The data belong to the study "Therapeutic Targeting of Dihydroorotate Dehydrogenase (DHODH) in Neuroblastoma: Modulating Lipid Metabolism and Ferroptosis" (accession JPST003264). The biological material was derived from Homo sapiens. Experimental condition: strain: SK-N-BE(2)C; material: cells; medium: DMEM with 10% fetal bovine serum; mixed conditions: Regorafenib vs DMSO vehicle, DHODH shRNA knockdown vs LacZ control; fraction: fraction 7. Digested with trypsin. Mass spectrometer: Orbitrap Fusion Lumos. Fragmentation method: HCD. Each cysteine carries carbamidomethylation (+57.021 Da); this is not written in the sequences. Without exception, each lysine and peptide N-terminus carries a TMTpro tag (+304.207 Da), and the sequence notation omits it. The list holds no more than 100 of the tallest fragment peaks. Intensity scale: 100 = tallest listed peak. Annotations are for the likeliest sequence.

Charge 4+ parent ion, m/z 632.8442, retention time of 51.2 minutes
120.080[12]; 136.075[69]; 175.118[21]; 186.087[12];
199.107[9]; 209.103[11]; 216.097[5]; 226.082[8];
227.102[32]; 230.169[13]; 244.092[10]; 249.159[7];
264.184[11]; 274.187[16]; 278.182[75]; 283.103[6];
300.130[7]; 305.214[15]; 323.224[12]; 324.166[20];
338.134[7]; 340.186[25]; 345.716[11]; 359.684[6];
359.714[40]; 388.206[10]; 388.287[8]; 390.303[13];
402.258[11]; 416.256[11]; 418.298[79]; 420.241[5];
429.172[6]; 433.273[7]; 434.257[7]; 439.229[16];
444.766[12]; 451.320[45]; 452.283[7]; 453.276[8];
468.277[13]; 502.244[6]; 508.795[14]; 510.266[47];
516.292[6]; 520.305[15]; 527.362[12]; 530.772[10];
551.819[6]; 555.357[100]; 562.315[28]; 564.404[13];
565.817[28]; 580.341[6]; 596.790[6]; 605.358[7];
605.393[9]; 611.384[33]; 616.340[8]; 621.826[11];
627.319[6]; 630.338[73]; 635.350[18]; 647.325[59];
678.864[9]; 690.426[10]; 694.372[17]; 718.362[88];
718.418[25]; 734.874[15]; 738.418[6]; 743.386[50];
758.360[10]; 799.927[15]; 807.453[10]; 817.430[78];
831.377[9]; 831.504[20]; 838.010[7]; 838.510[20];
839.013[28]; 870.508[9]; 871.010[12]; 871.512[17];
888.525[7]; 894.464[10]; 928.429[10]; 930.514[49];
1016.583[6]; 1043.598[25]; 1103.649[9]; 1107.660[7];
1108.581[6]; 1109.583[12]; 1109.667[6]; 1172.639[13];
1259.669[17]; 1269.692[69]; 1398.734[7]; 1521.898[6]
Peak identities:
mz,ion
175.118,y1+ +R
439.229,y3+ +YT
510.266,y4+ +A
647.325,y5+ +H
324.166,y5++
718.362,y6+ +A
359.684,y6++
817.430,y7+ +V
930.514,y8+ +L
1043.598,y9+ +L
1172.639,y10+ +E
1269.692,y11+ +P
635.350,y11++
1398.734,y12+ +E
418.298,b1+ +I
555.357,b2+ +H
278.182,b2++
718.418,b3+ +Y
359.714,b3++
831.504,b4+ +I
416.256,b4++
888.525,b5+ +G
444.766,b5++
1016.583,b6+ +Q
508.795,b6++
565.817,b7++ +N
1259.669,b8+ +E
630.338,b8++
678.864,b9++ +P
743.386,b10++ +E
799.927,b11++ +L
870.508,b5-H2O+
621.826,b8-NH3++
734.874,b10-NH3++
390.303,a1+
527.362,a2+
690.426,a3+
186.087,int(GQ)
199.107,int(EP-CO)
209.103,int(AH)
216.097,int(NE-CO)
226.082,int(NE-H2O)
227.102,int(EP)
244.092,int(NE)
300.130,int(GQN)
340.186,int(PEL)
429.172,int(GQNE)
136.075,imm(Y)
305.214,tag ion
Ranked matches:
- IHYIGQNEPELLVAHAYTR (prob. 0.99)
Calculated mass: 2527.3508 Da
Share of listed intensity explained: 71%
Bond coverage: 17 of 18
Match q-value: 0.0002
Residues whose order the peaks leave open: Y17-T18